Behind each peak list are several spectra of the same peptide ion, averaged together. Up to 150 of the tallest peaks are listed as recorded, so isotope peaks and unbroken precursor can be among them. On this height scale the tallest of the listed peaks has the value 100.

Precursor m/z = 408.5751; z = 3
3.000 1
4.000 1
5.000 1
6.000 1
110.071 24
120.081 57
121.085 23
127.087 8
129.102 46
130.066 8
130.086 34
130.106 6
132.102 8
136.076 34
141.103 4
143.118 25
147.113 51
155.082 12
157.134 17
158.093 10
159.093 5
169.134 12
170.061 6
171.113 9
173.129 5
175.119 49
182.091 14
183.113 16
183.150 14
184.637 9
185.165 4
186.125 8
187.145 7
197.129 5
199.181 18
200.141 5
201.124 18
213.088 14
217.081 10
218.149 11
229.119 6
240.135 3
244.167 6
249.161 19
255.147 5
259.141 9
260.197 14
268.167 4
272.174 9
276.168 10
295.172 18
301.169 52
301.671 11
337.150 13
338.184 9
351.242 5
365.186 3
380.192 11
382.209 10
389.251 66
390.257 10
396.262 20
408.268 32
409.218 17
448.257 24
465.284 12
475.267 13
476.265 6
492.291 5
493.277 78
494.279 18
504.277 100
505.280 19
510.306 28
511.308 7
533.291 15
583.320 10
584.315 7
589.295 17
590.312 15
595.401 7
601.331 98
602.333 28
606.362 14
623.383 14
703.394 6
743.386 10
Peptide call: KGPLNLPN[+0.9840]LTR
ID confidence: 99%
Lower-ranked matches: none close
Molecular formula: C54H94N16O16; Calculated mass: 1222.7034 Da; Matched intensity: 49%; From protein: Phosphopentomutase (deoB, P0A6K6); Location: 48-58; Protein's organism: Escherichia coli
Peak annotations: 127.09 = int(GP-28); 155.08 = int(GP); 158.09 = y1-17; 175.12 = y1; 186.13 = b2; 201.12 = int(N[+0.9840]L-28); 213.09 = int(PN[+0.9840]); 229.12 = int(N[+0.9840]L); 259.14 = y2-17; 268.17 = int(GPL); 276.17 = y2; 301.17 = y5^2; 301.67 = y5^2+i; 382.21 = int(GPLN); 389.25 = y3; 390.26 = y3+i; 396.26 = b4; 492.29 = b5-18; 493.28 = b5-17; 494.28 = b5-17+i; 504.28 = y4; 505.28 = y4+i; 510.31 = b5; 511.31 = b5+i; 583.32 = y5-18; 584.32 = y5-18+i; 595.40 = a6; 601.33 = y5; 602.33 = y5+i; 606.36 = b6-17; 623.38 = b6

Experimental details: This one is from Escherichia coli. Method used for fragmentation: HCD.